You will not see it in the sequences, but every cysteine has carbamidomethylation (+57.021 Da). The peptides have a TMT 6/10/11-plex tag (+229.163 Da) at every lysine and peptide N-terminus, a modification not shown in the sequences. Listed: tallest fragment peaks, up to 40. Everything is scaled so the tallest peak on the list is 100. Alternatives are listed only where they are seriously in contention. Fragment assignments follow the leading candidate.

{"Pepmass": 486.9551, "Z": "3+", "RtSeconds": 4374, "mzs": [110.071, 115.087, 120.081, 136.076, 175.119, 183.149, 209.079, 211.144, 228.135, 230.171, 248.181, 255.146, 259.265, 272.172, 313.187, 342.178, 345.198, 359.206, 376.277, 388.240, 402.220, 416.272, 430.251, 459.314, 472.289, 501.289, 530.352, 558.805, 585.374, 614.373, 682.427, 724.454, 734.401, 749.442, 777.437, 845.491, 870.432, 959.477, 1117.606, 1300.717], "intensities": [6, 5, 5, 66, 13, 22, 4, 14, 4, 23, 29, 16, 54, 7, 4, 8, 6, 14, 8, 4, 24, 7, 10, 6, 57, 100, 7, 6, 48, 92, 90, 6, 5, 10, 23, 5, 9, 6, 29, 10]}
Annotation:
136.076  imm. Y
175.119  y1
183.149  PL-CO internal
211.144  PL internal
228.135  y4-NH3(2+)
230.171  tag ion
255.146  y2-NH3
272.172  y2
342.178  y3-NH3
345.198  b1
359.206  y3
402.220  b2
472.289  y4
501.289  b3
585.374  y5
614.373  b4
682.427  y6
749.442  a5
777.437  b5
845.491  y7
Candidate: DGVLYPLISPR
Estimated confidence: almost certain
Mods: only the fixed ones | Elemental formula: C65[13C]4H112N15[15N]O18 | Calculated monoisotopic mass: 1457.8445 Da | Precursor mass error: -0.7 ppm | Share of listed intensity explained: 75% | Bonds covered: 10 of 10 | Protein match: Cyclic di-AMP synthase CdaS (cdaS, O31854) | Residues: 196-206 | Stretches of unproven order: none

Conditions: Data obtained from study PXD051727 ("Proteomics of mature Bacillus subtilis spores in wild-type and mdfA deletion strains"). Sample: Bacillus subtilis PY79. The sample: strain: PY79; material: mature spores; extract: high pH reversed-phase peptide fraction; fraction: 5. Protease used: trypsin. MS/MS acquired on Orbitrap Fusion.